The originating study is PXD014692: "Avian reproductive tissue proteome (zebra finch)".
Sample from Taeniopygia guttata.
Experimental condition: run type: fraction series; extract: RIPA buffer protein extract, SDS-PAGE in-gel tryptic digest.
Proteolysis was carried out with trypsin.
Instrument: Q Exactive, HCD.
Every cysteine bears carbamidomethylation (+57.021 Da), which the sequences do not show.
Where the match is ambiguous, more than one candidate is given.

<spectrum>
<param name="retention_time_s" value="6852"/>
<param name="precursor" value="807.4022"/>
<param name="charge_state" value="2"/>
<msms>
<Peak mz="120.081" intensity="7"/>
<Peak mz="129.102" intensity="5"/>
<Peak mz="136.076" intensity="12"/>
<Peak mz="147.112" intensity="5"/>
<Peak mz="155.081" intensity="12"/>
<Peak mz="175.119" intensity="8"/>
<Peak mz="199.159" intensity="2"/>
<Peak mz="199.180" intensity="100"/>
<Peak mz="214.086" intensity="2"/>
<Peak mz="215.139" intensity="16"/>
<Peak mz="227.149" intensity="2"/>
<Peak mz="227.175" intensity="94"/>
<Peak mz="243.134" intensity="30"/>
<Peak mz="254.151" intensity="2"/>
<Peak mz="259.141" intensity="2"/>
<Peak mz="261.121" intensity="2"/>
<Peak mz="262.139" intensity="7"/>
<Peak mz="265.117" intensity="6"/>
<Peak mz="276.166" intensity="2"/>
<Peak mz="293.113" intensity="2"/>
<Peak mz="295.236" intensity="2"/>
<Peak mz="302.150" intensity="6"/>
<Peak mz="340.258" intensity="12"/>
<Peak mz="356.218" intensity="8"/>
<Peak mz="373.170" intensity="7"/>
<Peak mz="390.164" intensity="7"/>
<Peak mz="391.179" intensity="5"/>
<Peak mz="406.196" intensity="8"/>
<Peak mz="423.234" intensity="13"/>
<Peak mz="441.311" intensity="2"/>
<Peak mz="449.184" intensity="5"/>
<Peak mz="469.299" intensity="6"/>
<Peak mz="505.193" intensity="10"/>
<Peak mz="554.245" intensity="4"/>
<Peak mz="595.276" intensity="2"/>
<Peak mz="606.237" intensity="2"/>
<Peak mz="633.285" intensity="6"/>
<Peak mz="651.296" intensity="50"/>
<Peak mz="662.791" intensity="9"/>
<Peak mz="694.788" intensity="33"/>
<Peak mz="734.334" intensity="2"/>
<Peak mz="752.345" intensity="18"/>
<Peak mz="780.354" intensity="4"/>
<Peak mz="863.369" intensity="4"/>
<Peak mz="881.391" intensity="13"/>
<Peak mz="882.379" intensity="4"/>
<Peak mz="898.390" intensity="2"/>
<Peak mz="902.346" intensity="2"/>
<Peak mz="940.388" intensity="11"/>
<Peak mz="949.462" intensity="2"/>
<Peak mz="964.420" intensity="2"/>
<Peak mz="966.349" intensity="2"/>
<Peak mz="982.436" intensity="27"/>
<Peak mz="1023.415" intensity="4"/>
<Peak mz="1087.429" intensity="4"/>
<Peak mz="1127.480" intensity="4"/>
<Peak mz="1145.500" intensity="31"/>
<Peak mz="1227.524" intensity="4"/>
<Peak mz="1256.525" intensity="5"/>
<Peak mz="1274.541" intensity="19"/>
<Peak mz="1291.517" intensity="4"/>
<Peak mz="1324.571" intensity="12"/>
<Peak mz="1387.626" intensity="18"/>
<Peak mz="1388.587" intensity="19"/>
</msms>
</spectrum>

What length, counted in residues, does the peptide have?
13 residues long.

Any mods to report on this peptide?
No reportable modification.

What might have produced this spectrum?
* LLLEYTETPYEDK (very strong, 99%)

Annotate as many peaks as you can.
{"y1": 147.112, "y2": 262.139, "y3": 391.179, "y4": 554.245, "y5": 651.296, "y6": 752.345, "y7": 881.391, "y8": 982.436, "y9": 1145.500, "y10": 1274.541, "y11": 1387.626, "b2": 227.175, "b3": 340.258, "b4": 469.299, "y1-H2O": 129.102, "y3-H2O": 373.170, "y5-H2O": 633.285, "y6-H2O": 734.334, "y7-H2O": 863.369, "y8-H2O": 964.420, "y9-H2O": 1127.480, "y10-H2O": 1256.525, "a2": 199.180, "int LE-CO": 215.139, "int LE": 243.134, "int PY": 261.121, "int YT": 265.117, "int EY": 293.113, "int LLE": 356.218, "int PYE": 390.164, "int LEY": 406.196, "int PYED": 505.193, "immonium Y": 136.076}
Probable co-eluting peptide: IIPGFM(+15.99)CQGGDFTR (2+), giving y1 175.119, y2 276.166, y3 423.234, y8 940.388, y9 1087.429, y11 1291.517